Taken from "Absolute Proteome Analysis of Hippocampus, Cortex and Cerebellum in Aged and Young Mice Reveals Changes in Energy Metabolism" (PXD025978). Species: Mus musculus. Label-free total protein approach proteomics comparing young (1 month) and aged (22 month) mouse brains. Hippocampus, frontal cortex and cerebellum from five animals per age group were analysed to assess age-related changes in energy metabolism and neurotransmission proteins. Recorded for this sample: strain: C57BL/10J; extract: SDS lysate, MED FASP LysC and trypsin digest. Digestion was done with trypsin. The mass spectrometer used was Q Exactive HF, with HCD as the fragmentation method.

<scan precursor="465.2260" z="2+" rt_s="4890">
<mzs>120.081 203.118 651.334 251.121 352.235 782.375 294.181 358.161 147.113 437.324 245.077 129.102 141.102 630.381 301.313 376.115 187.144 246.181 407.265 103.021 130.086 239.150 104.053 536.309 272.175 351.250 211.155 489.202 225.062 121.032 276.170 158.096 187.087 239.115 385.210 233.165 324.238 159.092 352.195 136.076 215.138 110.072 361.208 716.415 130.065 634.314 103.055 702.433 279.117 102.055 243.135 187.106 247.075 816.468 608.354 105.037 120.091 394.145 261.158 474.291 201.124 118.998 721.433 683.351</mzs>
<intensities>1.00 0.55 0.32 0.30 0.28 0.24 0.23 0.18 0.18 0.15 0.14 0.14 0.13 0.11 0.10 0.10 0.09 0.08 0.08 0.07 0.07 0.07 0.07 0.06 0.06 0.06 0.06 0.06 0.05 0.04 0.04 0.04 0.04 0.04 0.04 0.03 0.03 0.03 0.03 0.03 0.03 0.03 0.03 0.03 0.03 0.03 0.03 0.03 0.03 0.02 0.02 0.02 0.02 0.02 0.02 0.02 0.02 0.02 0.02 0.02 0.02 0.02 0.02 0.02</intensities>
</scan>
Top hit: FMDELFK [secure, 99%]
Modifications: none; Chemical formula: C44H64N8O12S; Calculated mass: 928.4364 Da; Mass error: +1.1 ppm; Matched intensity: 57%; Backbone bonds with an ion: 6 of 6; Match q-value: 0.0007; Protein's organism: Mus musculus; Measured neutral mass: 928.437 Da; Residues whose order the peaks leave open: none
Peak assignments: immonium E 102.055; immonium M 104.053; immonium F 120.081; y1-H2O 129.102; y1-NH3 130.086; y1 147.113; internal-EL-CO 215.138; internal-LF-CO 233.165; internal-EL 243.135; internal-DE 245.077; internal-MD 247.075; a2 251.121; internal-LF 261.158; y2-H2O 276.170; b2 279.117; y2 294.181; internal-DEL 358.161; internal-MDE 376.115; b3 394.145; y3 407.265; internal-MDEL 489.202; y4 536.309; y5-NH3 634.314; y5 651.334; y6 782.375